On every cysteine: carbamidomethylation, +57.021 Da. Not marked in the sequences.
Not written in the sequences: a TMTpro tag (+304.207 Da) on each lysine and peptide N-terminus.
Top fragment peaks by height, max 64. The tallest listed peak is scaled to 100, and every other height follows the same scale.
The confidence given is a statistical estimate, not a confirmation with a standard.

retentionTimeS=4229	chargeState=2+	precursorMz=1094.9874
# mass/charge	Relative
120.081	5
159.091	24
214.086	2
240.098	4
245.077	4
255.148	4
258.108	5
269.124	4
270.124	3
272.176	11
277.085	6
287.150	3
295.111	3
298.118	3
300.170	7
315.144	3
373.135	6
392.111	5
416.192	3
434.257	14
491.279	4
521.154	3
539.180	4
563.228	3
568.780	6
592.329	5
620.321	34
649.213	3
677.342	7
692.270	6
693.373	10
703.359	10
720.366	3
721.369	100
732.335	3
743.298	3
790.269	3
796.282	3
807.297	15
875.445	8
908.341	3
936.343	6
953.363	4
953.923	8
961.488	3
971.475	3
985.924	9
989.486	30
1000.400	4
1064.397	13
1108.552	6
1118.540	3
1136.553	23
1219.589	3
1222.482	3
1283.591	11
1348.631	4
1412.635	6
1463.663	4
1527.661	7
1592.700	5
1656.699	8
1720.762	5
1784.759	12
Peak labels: 120.081 is imm(F), 159.091 is imm(W), 240.098 is internal EQ-H2O, 245.077 is internal ED, 258.108 is internal EQ, 269.124 is internal PGN, 272.176 is internal WL-CO, 277.085 is internal M[+15.9949]E, 287.150 is internal QW-CO, 295.111 is internal FM[+15.9949], 300.170 is internal WL, 315.144 is internal QW, 373.135 is internal DEQ, 392.111 is internal M[+15.9949]ED, 416.192 is internal PGNF, 434.257 is b1, 491.279 is b2, 521.154 is internal M[+15.9949]EDE, 539.180 is internal FM[+15.9949]ED, 563.228 is internal PGNFM[+15.9949], 592.329 is a3, 620.321 is b3, 692.270 is internal PGNFM[+15.9949]E, 693.373 is a4, 703.359 is b4-H2O, 721.369 is b4, 875.445 is b6, 961.488 is a7, 971.475 is b7-H2O, 989.486 is b7, 1118.540 is b8-H2O, 1136.553 is b8, 1219.589 is b9-CH4SO, 1283.591 is b9, 1348.631 is b10-CH4SO, 1412.635 is b10, 1463.663 is b11-CH4SO, 1527.661 is b11, 1592.700 is b12-CH4SO, 1656.699 is b12, 1720.762 is b13-CH4SO, 1784.759 is b13
First choice: EGETPGNFM[+15.9949]EDEQWLS - very high
Modifications: oxidation on M9; Elemental formula: C88[13C]7H138N20[15N]2O35S; Mass error: +0.5 ppm; Matched intensity: 78%; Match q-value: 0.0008; Source protein: Testican-2 (Spock2, Q9ER58); Residues: 31-46; Species: Mus musculus; Precursor neutral mass: 2187.960 Da; Order not fixed by the main ion series: P5-G6, W14-S16

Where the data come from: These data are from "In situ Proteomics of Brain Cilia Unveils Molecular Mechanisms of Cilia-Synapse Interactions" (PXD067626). This sample is of Mus musculus origin. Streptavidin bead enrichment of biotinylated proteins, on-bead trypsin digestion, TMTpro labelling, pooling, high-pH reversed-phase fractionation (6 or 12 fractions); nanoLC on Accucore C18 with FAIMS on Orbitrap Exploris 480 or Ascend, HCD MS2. Recorded for this sample: extract: streptavidin-enriched biotinylated proteins; fraction: fraction 2. enzyme=trypsin. For these spectra the fragmentation method was HCD.